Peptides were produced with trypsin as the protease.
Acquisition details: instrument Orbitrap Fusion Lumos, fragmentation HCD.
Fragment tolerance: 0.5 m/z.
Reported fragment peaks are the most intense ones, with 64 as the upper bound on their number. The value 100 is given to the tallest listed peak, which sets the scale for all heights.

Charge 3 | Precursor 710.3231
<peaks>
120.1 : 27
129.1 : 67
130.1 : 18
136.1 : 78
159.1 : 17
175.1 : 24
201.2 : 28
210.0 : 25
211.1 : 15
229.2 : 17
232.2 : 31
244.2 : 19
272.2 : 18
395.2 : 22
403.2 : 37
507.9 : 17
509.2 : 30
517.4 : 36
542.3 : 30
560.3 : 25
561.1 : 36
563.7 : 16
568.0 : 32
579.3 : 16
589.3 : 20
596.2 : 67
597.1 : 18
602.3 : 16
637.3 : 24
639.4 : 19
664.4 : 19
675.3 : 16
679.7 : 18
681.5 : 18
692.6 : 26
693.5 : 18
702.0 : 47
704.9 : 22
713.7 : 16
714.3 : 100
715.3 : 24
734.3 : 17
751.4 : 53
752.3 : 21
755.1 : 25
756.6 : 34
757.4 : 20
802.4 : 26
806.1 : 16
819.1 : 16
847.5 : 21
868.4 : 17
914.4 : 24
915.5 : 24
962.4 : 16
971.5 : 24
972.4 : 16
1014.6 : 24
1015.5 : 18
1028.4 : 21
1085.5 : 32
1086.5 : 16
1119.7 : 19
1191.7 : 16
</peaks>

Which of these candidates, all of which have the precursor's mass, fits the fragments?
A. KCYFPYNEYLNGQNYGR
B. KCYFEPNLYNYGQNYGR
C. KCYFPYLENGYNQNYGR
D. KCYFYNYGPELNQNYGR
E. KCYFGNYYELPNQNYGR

KCYFPYLENGYNQNYGR, candidate C. Ion types: b and y; matched: 10 for A, 11 for B, 16 for C, 10 for D and 9 for E.

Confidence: 99%
Fragment ions:
- 120.1: immonium F
- 136.1: immonium Y
- 175.1: y1
- 232.2: y2 or b2
- 395.2: b3 or y3
- 509.2: y4
- 542.3: b4
- 637.3: y5
- 639.4: b5
- 664.4: y11^2
- 751.4: y6
- 752.3: y6+i
- 802.4: b6
- 868.4: y14^2 or b14^2
- 914.4: y7
- 915.5: b7
- 971.5: y8
- 972.4: y8+i
- 1085.5: y9
- 1086.5: y9+i